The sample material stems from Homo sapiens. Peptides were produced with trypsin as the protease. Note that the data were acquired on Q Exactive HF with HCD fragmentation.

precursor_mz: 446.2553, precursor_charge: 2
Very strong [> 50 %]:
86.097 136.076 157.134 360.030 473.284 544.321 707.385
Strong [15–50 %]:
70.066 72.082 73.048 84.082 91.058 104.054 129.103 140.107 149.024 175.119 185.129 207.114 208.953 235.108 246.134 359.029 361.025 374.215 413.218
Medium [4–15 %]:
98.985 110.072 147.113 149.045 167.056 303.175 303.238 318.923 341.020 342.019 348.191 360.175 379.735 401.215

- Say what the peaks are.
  {"y1 +R": 175.119, "y2 +Q": 303.175, "y3 +A": 374.215, "y4 +V": 473.284, "y5 +A": 544.321, "y6 +Y": 707.385, "b2 +AL": 185.129, "b3 +Y": 348.191, "b4-18": 401.215, "a2": 157.134, "int. YA-28": 207.114, "int. YA": 235.108, "imm(V)": 72.082, "imm(L/I)": 86.097, "imm(Y)": 136.076}

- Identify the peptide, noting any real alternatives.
  1. ALYAVAQR (0.99)